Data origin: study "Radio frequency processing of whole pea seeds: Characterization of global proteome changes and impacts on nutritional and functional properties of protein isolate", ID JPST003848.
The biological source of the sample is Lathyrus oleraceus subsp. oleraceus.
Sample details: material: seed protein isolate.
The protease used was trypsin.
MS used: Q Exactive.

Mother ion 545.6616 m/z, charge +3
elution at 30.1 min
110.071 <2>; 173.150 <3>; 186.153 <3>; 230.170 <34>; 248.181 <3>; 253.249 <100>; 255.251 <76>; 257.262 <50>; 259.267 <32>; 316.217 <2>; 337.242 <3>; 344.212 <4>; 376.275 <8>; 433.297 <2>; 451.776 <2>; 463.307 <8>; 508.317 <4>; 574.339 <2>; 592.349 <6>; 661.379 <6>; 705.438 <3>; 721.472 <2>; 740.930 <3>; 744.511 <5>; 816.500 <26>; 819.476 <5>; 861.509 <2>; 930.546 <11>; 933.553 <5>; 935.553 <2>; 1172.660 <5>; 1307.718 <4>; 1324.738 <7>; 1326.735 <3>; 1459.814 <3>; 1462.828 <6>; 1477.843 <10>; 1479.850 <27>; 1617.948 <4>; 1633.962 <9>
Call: [TMT6plex]-NK[TMT6plex]DNLESK[TMT6plex]
Probability: 99%
Could also be: none
Share of listed intensity explained: 23%
Bond coverage: 6 of 7
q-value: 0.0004
Neutral mass: 1633.963 Da
Identified fragments: 230.170 -> whole tag, 316.217 -> a1, 344.212 -> b1, 376.275 -> y1, 463.307 -> y2, 574.339 -> y3-H2O, 592.349 -> y3, 705.438 -> y4, 816.500 -> b3, 819.476 -> y5, 930.546 -> b4, 1172.660 -> b6